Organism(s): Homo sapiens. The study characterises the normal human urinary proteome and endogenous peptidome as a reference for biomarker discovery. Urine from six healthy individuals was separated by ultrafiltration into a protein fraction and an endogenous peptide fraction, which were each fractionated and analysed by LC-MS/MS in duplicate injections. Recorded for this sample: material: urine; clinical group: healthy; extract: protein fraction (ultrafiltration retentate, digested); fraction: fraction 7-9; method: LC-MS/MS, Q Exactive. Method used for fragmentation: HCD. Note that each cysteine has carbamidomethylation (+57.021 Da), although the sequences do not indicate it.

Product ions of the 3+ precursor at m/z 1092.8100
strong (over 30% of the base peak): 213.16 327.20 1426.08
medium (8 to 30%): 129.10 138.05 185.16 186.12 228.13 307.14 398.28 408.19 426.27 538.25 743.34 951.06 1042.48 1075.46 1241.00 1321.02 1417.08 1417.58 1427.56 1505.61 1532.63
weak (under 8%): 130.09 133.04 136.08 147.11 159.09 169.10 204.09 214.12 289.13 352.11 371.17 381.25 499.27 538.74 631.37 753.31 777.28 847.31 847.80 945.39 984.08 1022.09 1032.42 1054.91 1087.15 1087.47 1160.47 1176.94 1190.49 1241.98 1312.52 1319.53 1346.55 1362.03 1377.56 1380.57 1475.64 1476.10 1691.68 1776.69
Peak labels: 147.11 -> y1, 307.14 -> y2, 408.19 -> y3, 1075.46 -> y8, 1190.49 -> y9, 1319.53 -> y10, 1505.61 -> y11, 753.31 -> y11^2+, 1691.68 -> y12, 1054.91 -> y15^2+, 1176.94 -> y17^2+, 1241.00 -> y18^2+, 1321.02 -> y19^2+, 1377.56 -> y20^2+, 1426.08 -> y21^2+, 984.08 -> y22^3+, 1532.63 -> y23^2+, 1022.09 -> y23^3+, 213.16 -> b2, 327.20 -> b3, 426.27 -> b4, 129.10 -> y1-H2O, 130.09 -> y1-NH3, 289.13 -> y2-H2O, 1417.08 -> y21-H2O^2+, 1417.58 -> y21-NH3^2+, 185.16 -> a2, 398.28 -> a4, 186.12 -> internal-NV-CO, 214.12 -> internal-NV, 228.13 -> internal-LN, 371.17 -> internal-PLC, 499.27 -> internal-PLCK, 743.34 -> internal-PLCKED, 133.04 -> C(cam) immonium, 136.08 -> Y immonium, 159.09 -> W immonium
Peptide call: VLNVPLCKEDCEQWWEDCRTSYTCK (99%)
Modifications: only the fixed ones | Mass error: -1.9 ppm | Intensity explained: 76% | Cleavages seen: 16 of 24 | From protein: Folate receptor alpha (FOLR1, P15328) | Location: 129-153 | Observed mass: 3275.408 Da | Order not shown by the fragments: V1-L2, E9-D10, C11-Q13, C18-Y22